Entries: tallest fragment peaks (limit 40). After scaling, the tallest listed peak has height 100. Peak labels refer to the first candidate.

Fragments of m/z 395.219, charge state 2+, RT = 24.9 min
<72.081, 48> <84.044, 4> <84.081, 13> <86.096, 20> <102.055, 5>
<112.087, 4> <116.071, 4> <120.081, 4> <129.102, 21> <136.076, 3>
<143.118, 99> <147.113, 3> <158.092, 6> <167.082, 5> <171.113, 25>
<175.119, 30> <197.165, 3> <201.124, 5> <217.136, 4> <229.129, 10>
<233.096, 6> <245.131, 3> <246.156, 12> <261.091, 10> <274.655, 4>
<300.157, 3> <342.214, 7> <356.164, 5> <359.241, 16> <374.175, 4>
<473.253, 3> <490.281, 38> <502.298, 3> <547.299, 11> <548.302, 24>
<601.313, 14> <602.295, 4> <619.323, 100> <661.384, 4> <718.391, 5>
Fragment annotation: 175.119: y1, 246.156: y2, 359.241: y3, 490.281: y4, 619.323: y5, 718.391: y6, 171.113: b2, 300.157: b3, 158.092: y1-NH3, 229.129: y2-NH3, 342.214: y3-NH3, 473.253: y4-NH3, 601.313: y5-H2O, 602.295: y5-NH3, 143.118: a2, 217.136: internal-ML-CO, 233.096: internal-EM-CO, 245.131: internal-ML, 261.091: internal-EM, 356.164: internal-EML-H2O, 374.175: internal-EML, 72.081: imm(V), 84.044: imm(E-H2O), 86.096: imm(L/I), 102.055: imm(E), 112.087: imm(R-NH3)
Top candidate: AVEMLAR, probability 99%
Modifications: none | Molecular formula: C33H60N10O10S | Matched intensity: 82% | Backbone bonds with an ion: 6 of 6 | Source protein: Serine aminopeptidase S33 domain-containing protein (TGME49_286580, S8F5C0) | Taxon: Toxoplasma gondii | Observed mass: 788.423 Da | Order not fixed by the main ion series: none

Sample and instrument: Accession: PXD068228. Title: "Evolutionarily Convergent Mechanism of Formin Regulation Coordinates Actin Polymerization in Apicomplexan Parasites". Taxon: Toxoplasma gondii ME49. The sample: strain: ME49; extract: in-gel tryptic digest. The protein sample was treated with trypsin for digestion. Spectra were acquired on Orbitrap Eclipse.